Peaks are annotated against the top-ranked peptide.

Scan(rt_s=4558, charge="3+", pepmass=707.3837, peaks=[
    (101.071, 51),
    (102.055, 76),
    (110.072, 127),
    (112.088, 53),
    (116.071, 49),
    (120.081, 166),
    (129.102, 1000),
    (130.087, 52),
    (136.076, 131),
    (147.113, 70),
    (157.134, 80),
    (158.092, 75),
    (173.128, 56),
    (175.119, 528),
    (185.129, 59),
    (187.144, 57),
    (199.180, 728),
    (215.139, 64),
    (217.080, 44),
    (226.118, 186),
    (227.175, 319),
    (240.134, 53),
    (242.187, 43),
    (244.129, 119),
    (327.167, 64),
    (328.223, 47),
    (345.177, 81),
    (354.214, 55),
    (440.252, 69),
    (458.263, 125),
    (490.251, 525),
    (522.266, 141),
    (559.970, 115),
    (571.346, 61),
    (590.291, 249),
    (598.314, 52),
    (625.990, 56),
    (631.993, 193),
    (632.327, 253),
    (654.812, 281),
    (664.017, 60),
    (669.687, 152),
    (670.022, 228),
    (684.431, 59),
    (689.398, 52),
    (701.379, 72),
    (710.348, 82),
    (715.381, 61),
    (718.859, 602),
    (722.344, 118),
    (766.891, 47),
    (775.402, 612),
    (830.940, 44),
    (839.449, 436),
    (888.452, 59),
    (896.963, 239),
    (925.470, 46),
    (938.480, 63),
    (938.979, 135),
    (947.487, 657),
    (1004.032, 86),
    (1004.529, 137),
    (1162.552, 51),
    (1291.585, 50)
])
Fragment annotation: y_1 +R (175.119); y_4 +FAE (522.266); y_6 +AE (722.344); y_8 2+ +TR (490.251); y_10 2+ +AE (590.291); y_11 2+ +E (654.812); y_12 2+ +K (718.859); y_13 2+ +L (775.402); y_14 2+ +K (839.449); y_15 2+ +D (896.963); y_15 3+ (598.314); y_16 2+ +T (947.487); y_16 3+ (631.993); y_17 2+ +L (1004.032); y_17 3+ (669.687); b_2 +IL (227.175); b_3 +T (328.223); b_5 +DK (571.346); b_6 +L (684.431); y_1-NH3 (158.092); y_10-NH3 (1162.552); y_11-NH3 (1291.585); y_12-NH3 2+ (710.348); y_13-NH3 2+ (766.891); y_14-NH3 2+ (830.940); y_15-NH3 2+ (888.452); y_16-H2O 2+ (938.480); y_16-NH3 2+ (938.979); a_2 (199.180); parent-H2O 3+ (701.379); internal-LT-CO (187.144); internal-LT (215.139); internal-TD (217.080); internal-KL (242.187); internal-DK (244.129); internal-TDK-H2O (327.167); internal-TDK (345.177); internal-LTDK (458.263); immonium E (102.055); immonium R-NH3 (112.088); immonium F (120.081); y_16 3+ iso1 (632.327); y_17 3+ iso1 (670.022); y_17 2+ iso1 (1004.529)
Putative peptide: ILTDKLKEAETRAEFAER, probability 0.99
Modified residues: none; Elemental formula: C92H154N26O31; Error: +0.9 ppm; Matched intensity: 77%; Bonds covered: 12 of 17; Species: Homo sapiens

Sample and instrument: Sample from Homo sapiens. Sample details: material: peripheral blood mononuclear cells; treatment: inflammatory stimulation plus dexamethasone; extract: cytoplasmic proteins. For digestion, trypsin was used. The method of fragmentation was HCD.